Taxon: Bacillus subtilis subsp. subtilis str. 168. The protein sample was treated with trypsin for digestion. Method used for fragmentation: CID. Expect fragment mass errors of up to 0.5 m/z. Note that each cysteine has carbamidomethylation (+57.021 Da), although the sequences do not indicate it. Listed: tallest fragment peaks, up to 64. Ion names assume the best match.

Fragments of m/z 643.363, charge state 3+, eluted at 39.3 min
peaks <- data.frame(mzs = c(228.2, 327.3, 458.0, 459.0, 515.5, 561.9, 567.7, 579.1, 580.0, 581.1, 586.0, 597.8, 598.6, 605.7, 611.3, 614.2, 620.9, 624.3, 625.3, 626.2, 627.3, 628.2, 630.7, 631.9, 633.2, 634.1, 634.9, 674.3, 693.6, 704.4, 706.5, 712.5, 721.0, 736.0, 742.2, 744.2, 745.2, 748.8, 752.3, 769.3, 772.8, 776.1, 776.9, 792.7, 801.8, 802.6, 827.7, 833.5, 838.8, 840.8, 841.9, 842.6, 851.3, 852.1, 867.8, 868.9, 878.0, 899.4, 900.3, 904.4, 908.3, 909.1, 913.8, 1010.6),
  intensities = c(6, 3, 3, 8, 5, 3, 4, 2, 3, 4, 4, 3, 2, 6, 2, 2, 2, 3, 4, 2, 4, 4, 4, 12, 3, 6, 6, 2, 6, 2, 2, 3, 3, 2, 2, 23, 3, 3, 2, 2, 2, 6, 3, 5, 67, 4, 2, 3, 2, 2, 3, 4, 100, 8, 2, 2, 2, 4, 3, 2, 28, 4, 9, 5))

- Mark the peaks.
  228.2	b2
327.3	b3
459.0	y7++
744.2	y12++
801.8	y13++
851.3	y14++
908.3	y15++

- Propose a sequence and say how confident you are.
  INVDTDQIIPKQFLKR - very strong